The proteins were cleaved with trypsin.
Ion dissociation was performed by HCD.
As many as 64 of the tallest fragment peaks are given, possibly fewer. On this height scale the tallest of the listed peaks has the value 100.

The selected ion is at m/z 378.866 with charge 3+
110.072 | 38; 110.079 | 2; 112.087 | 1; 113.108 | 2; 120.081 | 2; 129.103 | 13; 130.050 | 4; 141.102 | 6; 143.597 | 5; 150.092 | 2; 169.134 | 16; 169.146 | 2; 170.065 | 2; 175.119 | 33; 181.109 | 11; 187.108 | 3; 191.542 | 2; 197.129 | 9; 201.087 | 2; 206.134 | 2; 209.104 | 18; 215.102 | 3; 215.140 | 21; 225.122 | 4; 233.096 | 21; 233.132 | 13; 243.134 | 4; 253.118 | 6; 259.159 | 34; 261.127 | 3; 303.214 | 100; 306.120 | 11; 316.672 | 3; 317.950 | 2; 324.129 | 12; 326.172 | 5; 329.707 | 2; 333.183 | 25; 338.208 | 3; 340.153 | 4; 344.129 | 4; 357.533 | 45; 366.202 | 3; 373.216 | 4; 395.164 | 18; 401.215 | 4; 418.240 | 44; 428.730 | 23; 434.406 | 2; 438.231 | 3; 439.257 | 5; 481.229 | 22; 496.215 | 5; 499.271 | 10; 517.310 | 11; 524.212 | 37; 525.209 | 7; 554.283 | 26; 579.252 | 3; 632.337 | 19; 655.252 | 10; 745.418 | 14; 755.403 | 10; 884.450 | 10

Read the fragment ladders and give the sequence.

The precursor at m/z 378.866 with charge 3+ has a neutral mass of 1133.576 Da.

Beginning at water plus a proton (19.018), read the y ions from the C-terminus:
y1 175.119: +156.101 = R
y2 303.214: +128.095 = K
y3 418.240: +115.026 = D
y4 517.310: +99.070 = V
y5 632.337: +115.027 = D
y6 745.418: +113.081 = L/I
Delta mass, final y ion to intact peptide (MH+): 389.17 = a gap, left open

Result: [389.17 Da]LDVDKR, incomplete where a mass is shown. L stands for leucine or isoleucine, which have the same mass.

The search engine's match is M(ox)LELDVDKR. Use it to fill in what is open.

Gap 389.17 -> M(ox)LE (389.162)
The whole peptide comes to 1133.575 Da, against 1133.576 measured.

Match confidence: very high, 99%
Fragment ions: y1 = 175.119, y2 = 303.214, y3 = 418.240, y4 = 517.310, y4 2+ = 259.159, y5 = 632.337, y5 2+ = 316.672, y6 = 745.418, y6 2+ = 373.216, b2 = 261.127, y2-NH3 2+ = 143.597, y3-NH3 = 401.215, y7-H2O 2+ = 428.730, b2-CH4SO = 197.129, b3-CH4SO = 326.172, b4-CH4SO = 439.257, b5-CH4SO = 554.283, a2 = 233.132, p-CH4SO 3+ = 357.533, imm. R-NH3 = 112.087